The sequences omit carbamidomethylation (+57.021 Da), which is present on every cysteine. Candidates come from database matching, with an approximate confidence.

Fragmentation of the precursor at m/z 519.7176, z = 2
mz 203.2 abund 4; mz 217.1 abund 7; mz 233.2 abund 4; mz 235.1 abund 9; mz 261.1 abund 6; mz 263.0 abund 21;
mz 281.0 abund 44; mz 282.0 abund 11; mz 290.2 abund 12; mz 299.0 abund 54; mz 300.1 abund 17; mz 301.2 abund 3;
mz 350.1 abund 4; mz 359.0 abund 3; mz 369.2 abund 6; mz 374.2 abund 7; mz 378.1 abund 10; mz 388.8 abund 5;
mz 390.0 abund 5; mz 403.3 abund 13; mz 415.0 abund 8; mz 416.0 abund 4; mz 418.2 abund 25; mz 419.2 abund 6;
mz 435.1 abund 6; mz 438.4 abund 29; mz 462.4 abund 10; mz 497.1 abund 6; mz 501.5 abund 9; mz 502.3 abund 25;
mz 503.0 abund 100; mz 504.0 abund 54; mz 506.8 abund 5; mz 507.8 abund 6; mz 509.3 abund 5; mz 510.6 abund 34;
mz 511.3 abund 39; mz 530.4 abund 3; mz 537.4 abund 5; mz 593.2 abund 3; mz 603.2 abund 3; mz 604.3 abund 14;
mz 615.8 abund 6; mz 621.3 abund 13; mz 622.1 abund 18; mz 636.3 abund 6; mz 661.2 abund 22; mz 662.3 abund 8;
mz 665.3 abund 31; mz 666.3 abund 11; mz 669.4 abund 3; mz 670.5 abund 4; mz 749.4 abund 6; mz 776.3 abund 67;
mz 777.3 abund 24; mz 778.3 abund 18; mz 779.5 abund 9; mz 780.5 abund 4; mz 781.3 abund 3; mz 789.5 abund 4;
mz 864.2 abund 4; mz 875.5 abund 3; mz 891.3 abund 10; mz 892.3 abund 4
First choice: FDDGWQDR (almost certain)
Calculated mass: 1037.4203 Da | Precursor error: +0.4 ppm | Bond coverage: 7 of 7 | Measured neutral mass: 1037.421 Da | Residues whose order the peaks leave open: none
Ion assignments:
a2+: 235.1
b2+: 263.0
y2+: 290.2
a3+: 350.1
b3+: 378.1
y6++: 388.8
y3+: 418.2
y3+ isotope: 419.2
b4+: 435.1
prec-H2O++: 510.6
a5+: 593.2
b5-H2O+: 603.2
y4+: 604.3
b5+: 621.3
y5+: 661.2
y5+ isotope: 662.3
b6+: 749.4
y6+: 776.3
y6+ isotope: 777.3
b7+: 864.2
y7+: 891.3
y7+ isotope: 892.3

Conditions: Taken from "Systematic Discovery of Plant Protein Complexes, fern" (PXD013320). The sample was obtained from Ceratopteris richardii. Sample conditions: run type: fraction series; material: frond extract; extract: native extract, size exclusion chromatography. Digestion of the proteins employed trypsin. Spectra from Orbitrap Fusion. The fragment scans are low resolution (about ±0.5 m/z).